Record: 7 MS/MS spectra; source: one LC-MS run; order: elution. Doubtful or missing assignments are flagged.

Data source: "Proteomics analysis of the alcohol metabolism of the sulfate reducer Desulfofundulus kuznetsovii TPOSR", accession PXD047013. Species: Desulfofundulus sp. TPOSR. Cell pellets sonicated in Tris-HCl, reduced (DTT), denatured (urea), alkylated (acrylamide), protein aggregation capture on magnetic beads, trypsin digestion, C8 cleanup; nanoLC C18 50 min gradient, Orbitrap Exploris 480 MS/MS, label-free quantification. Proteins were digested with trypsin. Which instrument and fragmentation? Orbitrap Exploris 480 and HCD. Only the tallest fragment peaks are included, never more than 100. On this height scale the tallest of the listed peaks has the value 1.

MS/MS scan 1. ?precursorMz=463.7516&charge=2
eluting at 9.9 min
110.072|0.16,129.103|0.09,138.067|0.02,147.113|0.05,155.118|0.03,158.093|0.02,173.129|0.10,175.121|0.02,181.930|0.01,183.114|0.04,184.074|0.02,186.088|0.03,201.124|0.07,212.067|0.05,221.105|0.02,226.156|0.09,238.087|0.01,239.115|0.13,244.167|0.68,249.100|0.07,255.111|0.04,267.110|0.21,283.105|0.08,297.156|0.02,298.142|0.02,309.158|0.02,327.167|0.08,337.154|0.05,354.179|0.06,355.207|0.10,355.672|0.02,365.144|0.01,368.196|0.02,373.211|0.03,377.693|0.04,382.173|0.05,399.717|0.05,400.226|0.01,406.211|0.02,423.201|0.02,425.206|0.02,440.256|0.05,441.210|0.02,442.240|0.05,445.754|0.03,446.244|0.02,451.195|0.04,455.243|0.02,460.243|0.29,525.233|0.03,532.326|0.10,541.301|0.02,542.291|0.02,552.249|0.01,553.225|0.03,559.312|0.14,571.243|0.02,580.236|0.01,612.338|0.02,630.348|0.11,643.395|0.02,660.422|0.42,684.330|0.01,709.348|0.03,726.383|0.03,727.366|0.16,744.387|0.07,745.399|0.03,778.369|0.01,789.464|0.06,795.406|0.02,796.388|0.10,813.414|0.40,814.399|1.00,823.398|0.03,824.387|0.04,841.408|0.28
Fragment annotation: y_1 +K = 147.113 | y_2 +P = 244.167 | y_3 +E = 373.211 | y_4 +S = 460.243 | y_5 +V = 559.312 | y_6 +A = 630.348 | y_7 +N = 744.387 | y_8 +S[Dehydrated] = 813.414 | b_2 +IS[Dehydrated] = 183.114 | b_3 +N = 297.156 | b_4 +A = 368.196 | y_1-H2O = 129.103 | y_2-H2O = 226.156 | y_5-H2O = 541.301 | y_6-H2O = 612.338 | y_7-H2O = 726.383 | y_7-NH3 = 727.366 | y_8-H2O = 795.406 | y_8-NH3 = 796.388 | a_2 = 155.118 | parent-NH3^2 = 455.243 | internal-S[Dehydrated]NA = 255.111 | internal-S[Dehydrated]NAV = 354.179
Possible peptides: {"IS[Dehydrated]NAVSEPK": 0.85}

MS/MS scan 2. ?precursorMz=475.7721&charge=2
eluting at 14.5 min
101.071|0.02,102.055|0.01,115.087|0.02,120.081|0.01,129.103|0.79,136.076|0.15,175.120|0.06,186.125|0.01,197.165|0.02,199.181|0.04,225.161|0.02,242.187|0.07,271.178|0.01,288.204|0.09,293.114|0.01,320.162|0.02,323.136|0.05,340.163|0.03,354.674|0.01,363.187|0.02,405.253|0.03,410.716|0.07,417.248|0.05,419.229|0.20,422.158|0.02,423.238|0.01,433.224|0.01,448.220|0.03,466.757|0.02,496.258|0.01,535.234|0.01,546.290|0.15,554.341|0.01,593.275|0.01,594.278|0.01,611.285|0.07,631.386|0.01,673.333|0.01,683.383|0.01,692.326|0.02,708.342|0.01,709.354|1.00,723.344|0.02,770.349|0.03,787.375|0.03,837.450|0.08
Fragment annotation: y_1 +R = 175.120 | y_2 +L = 288.204 | y_3 +E = 417.248 | y_4 +E = 546.290 | y_5 +Y = 709.354 | y_6 +K = 837.450 | y_6^2 = 419.229 | b_2 +LK = 242.187 | b_3 +Y = 405.253 | y_2-NH3 = 271.178 | y_5-NH3 = 692.326 | y_6-NH3^2 = 410.716 | b_2-NH3 = 225.161 | internal-YE = 293.114 | internal-YEE = 422.158 | immonium E = 102.055 | immonium Y = 136.076
Possible peptides: {"LKYEELR": 0.99}

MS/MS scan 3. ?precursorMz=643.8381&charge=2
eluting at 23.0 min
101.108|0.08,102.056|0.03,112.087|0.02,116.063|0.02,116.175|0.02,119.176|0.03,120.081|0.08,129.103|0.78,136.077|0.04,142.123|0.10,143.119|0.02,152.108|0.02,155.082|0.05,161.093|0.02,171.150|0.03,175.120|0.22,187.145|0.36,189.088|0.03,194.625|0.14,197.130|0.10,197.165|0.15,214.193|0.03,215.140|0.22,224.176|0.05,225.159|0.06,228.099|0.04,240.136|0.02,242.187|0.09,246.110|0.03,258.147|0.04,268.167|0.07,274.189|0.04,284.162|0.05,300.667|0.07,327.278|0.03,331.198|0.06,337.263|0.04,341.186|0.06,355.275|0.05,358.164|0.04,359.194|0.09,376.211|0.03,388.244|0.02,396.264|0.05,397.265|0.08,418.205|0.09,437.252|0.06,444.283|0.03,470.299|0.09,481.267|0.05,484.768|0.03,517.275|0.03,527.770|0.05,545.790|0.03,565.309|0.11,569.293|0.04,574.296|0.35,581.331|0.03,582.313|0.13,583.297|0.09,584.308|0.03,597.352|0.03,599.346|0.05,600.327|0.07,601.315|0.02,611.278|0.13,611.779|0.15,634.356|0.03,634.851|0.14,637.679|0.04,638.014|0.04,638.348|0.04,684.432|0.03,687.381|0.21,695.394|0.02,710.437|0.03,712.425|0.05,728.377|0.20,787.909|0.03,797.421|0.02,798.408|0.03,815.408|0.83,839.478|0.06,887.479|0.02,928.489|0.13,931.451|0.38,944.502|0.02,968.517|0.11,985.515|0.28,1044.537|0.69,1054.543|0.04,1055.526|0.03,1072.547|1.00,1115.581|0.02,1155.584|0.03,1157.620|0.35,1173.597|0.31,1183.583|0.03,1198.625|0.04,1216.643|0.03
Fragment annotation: y_1 +R = 175.120 | y_2 +V = 274.189 | y_3 +Y = 437.252 | y_4 +Q = 565.309 | y_5 +Y = 728.377 | y_6 +S = 815.408 | y_7 +I = 928.489 | y_8 +G = 985.515 | y_9 +S = 1072.547 | y_10 +T = 1173.597 | b_2 +IT = 215.140 | b_4 +SG = 359.194 | y_9-H2O = 1054.543 | y_9-NH3 = 1055.526 | y_9-H2O^2 = 527.770 | y_10-H2O = 1155.584 | b_2-H2O = 197.130 | b_3-H2O = 284.162 | b_4-H2O = 341.186 | a_2 = 187.145 | a_4 = 331.198 | internal-TSG-H2O = 228.099 | internal-SGI-H2O = 240.136 | internal-TSG = 246.110 | internal-SGI = 258.147 | immonium R-NH3 = 112.087 | immonium Y = 136.077
Possible peptides: {"ITSGISYQYVR": 0.90}

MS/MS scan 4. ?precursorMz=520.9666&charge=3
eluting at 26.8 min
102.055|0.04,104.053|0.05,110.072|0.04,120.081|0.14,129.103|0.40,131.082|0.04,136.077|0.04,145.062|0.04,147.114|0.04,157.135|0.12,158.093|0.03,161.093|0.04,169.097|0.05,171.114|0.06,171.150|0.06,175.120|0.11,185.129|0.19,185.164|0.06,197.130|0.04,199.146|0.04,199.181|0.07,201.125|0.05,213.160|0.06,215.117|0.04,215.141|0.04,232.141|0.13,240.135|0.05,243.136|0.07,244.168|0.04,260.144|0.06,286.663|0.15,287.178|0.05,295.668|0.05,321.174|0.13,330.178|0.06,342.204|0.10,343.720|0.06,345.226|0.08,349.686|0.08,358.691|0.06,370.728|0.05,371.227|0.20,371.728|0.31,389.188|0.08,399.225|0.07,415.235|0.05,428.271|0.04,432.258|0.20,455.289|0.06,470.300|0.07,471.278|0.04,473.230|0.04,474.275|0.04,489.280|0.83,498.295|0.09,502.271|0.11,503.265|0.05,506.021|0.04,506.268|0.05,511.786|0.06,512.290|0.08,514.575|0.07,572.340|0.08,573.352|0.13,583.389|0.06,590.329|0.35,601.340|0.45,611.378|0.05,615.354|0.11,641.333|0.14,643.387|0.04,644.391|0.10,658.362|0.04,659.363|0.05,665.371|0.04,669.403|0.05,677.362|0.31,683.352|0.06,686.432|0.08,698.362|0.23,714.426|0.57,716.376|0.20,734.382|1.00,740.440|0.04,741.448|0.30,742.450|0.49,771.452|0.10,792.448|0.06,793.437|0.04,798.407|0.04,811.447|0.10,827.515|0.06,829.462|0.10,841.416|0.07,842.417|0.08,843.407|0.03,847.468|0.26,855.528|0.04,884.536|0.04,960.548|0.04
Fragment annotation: y_1 +R = 175.120 | y_2 +G = 232.141 | y_3 +I = 345.226 | y_4 +S = 432.258 | y_5 +G = 489.280 | y_6 +T = 590.329 | y_6^2 = 295.668 | y_7 +S = 677.362 | y_8 +G = 734.382 | y_9 +L = 847.468 | y_10 +I = 960.548 | b_5 = 601.340 | b_6 +I = 714.426 | b_7 +L = 827.515 | b_8 +G = 884.536 | y_1-NH3 = 158.093 | y_2-NH3 = 215.117 | y_4-NH3 = 415.235 | y_6-H2O^2 = 286.663 | y_7-H2O^2 = 330.178 | y_8-H2O = 716.376 | y_8-H2O^2 = 358.691 | y_9-H2O = 829.462 | b_4-H2O = 512.290 | a_6 = 686.432 | internal-GS = 145.062 | internal-IA-CO = 157.135 | internal-LG = 171.114 | internal-IA = 185.129 | internal-SI = 201.125 | internal-K[Methyl]E[Methyl]IA = 470.300 | immonium M = 104.053
Possible peptides: {"MK[Methyl]E[Methyl]IAILGSTGSIGR": 0.65}

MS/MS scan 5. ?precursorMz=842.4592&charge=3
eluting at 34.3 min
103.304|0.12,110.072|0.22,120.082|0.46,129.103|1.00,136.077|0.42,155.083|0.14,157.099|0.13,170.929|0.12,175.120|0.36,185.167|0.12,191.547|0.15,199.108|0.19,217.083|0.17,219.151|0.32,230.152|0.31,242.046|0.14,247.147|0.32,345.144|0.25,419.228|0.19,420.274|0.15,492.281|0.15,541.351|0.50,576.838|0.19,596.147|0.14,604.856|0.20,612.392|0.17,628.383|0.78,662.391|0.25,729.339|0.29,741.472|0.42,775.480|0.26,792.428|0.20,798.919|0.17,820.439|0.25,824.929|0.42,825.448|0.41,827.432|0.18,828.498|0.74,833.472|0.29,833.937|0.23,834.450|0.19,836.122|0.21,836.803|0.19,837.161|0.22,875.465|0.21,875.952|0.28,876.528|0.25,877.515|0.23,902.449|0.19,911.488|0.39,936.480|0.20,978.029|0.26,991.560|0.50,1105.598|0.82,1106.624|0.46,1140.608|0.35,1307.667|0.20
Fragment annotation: y_1 +R = 175.120 | y_5 = 541.351 | y_6 +S = 628.383 | y_7 +L = 741.472 | y_8 +S = 828.498 | y_9 +Y = 991.560 | y_10 +N = 1105.598 | y_15^2 = 824.929 | y_16^2 +T = 875.465 | b_2 +TK = 230.152 | b_4 +YV = 492.281 | b_6 +GI = 662.391 | b_7 +I = 775.480 | b_8 +T = 876.528 | parent-H2O^3 = 836.122 | immonium Y = 136.077
Possible peptides: {"TKYVGIITPEM[Oxidation]GINYSLSGPVLR picked at isotope +1": 0.95}

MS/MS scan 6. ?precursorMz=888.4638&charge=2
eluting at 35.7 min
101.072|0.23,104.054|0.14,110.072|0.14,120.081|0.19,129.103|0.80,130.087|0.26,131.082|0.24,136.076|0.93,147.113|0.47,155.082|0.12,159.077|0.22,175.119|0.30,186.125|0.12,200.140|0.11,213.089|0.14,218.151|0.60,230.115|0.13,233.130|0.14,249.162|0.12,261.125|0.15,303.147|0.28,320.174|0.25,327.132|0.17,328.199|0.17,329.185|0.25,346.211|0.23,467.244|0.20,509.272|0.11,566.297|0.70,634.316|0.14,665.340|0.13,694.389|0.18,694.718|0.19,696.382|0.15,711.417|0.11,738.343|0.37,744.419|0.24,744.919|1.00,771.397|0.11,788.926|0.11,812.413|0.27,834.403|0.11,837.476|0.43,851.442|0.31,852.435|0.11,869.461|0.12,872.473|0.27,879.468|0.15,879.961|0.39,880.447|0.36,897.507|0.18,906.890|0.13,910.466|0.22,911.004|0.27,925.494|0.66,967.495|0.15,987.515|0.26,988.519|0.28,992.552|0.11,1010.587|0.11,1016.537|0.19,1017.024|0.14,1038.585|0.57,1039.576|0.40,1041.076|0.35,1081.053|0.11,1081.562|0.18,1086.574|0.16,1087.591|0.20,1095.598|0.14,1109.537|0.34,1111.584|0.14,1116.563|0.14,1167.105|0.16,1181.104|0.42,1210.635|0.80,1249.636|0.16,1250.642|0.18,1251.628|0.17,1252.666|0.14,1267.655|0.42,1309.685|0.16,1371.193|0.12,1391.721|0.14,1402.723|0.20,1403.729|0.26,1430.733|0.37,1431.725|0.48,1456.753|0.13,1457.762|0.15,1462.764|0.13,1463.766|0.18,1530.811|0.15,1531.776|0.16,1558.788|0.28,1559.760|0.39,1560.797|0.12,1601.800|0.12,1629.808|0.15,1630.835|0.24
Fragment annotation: no assignments
Possible peptides: unassigned

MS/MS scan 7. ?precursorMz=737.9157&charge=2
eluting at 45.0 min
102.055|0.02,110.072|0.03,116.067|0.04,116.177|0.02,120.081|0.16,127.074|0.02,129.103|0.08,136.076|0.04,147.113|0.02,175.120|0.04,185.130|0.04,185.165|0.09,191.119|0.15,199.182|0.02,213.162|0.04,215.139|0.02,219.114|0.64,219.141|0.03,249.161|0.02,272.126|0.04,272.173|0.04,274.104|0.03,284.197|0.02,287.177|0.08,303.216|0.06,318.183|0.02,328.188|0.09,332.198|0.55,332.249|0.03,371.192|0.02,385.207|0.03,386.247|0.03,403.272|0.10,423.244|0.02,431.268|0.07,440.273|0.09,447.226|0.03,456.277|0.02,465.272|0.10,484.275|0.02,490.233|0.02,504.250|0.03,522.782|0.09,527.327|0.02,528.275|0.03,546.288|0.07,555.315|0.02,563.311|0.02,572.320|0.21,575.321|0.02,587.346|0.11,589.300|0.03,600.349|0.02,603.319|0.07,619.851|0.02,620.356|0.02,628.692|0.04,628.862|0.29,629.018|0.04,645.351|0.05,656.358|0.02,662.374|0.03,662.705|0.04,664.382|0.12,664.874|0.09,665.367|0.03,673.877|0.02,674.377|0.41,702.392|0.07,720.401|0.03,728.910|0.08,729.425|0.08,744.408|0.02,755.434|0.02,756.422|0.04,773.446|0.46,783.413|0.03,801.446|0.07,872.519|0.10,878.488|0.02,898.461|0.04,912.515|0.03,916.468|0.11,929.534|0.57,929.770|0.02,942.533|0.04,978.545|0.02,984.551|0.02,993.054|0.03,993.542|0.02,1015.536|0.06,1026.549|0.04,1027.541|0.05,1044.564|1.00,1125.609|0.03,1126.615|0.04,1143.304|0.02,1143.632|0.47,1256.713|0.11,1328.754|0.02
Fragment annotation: y_1 +K = 147.113 | y_2 +R = 303.216 | y_3 +H = 440.273 | y_4 +F = 587.346 | y_5 +S = 674.377 | y_6 +V = 773.446 | y_7 +V = 872.519 | y_8 +G = 929.534 | y_8^2 = 465.272 | y_9 +D = 1044.564 | y_9^2 = 522.782 | y_10 +V = 1143.632 | y_10^2 = 572.320 | y_11 +L = 1256.713 | y_11^2 = 628.862 | y_12^2 +A = 664.382 | b_2 +FA = 219.114 | b_3 +L = 332.198 | b_4 +V = 431.268 | b_6 +DG = 603.319 | b_7 +V = 702.392 | b_8 +V = 801.446 | y_1-H2O = 129.103 | y_3-NH3 = 423.244 | y_6-H2O = 755.434 | y_6-NH3 = 756.422 | y_8-NH3 = 912.515 | y_9-H2O = 1026.549 | y_9-NH3 = 1027.541 | y_10-NH3 = 1126.615 | y_10-H2O^2 = 563.311 | y_11-H2O^2 = 619.851 | a_2 = 191.119 | a_4 = 403.272 | a_6 = 575.321 | parent-H2O^2 = 728.910 | internal-AL = 185.130 | internal-LV-CO = 185.165 | internal-LV = 213.162 | internal-VDG = 272.126 | internal-ALV = 284.197 | internal-LVD = 328.188 | internal-VDGV = 371.192 | internal-LVDG = 385.207 | immonium H = 110.072 | immonium F = 120.081 | y_11-H2O^2+i = 620.356
Possible peptides: {"FALVDGVVSFHRK": 0.99}